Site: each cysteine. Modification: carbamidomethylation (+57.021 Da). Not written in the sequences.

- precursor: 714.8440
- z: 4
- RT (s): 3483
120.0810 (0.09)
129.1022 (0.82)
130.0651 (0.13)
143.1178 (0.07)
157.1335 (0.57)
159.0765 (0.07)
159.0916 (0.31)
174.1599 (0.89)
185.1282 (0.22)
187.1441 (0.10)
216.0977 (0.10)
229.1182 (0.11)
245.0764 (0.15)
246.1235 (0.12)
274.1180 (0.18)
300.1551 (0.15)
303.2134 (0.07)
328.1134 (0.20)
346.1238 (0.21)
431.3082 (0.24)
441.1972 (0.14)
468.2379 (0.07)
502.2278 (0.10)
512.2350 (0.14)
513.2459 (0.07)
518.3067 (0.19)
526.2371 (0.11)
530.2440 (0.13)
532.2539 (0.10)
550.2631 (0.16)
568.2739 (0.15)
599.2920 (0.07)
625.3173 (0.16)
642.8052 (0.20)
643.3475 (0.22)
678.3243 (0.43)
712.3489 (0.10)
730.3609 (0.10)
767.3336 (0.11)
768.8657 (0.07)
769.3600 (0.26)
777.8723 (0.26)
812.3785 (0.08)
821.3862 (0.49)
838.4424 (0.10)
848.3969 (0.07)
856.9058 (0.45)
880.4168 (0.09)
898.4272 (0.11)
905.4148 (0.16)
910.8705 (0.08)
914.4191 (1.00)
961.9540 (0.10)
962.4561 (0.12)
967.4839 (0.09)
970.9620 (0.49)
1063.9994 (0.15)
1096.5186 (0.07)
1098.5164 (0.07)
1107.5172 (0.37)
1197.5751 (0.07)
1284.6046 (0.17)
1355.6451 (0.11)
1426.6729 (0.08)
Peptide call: AIDETISWLDASQAASTEEYEDKRK, 0.99
PTMs: none
Precursor error: +0.3 ppm
Bond coverage: 19 of 24
Annotation:
m/z 129.1022: y1-H2O
m/z 157.1335: a2
m/z 159.0765: AS internal
m/z 159.0916: Imm-W
m/z 185.1282: b2
m/z 216.0977: SQ internal
m/z 229.1182: ID internal
m/z 245.0764: DE internal
m/z 246.1235: SW-CO internal
m/z 274.1180: SW internal
m/z 300.1551: b3
m/z 303.2134: y2
m/z 328.1134: DET-H2O internal
m/z 346.1238: DET internal
m/z 431.3082: y3
m/z 502.2278: SWLD internal
m/z 512.2350: b5-H2O
m/z 530.2440: b5
m/z 599.2920: y9++
m/z 625.3173: b6-H2O
m/z 642.8052: y10++
m/z 678.3243: y11++
m/z 712.3489: b7-H2O
m/z 730.3609: b7
m/z 768.8657: y13-H2O++
m/z 769.3600: y13-NH3++
m/z 777.8723: y13++
m/z 812.3785: y14-H2O++
m/z 821.3862: y14++
m/z 838.4424: y6
m/z 848.3969: y15-NH3++
m/z 856.9058: y15++
m/z 898.4272: b8-H2O
m/z 905.4148: y16-H2O++
m/z 914.4191: y16++
m/z 961.9540: y17-H2O++
m/z 962.4561: y17-NH3++
m/z 967.4839: y7
m/z 970.9620: y17++
m/z 1063.9994: y18++
m/z 1096.5186: y8
m/z 1098.5164: y19-H2O++
m/z 1107.5172: y19++
m/z 1197.5751: y9
m/z 1284.6046: y10
m/z 1355.6451: y11
m/z 1426.6729: y12

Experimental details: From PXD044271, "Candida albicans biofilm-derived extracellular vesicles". The biological material was derived from Candida albicans. Sample conditions: strain: SC5314; material: biofilm-derived extracellular vesicles; medium: RPMI 1640 with HEPES; time: 48 h biofilm growth. The sample was digested using trypsin. The instrument in this experiment was Q Exactive HF.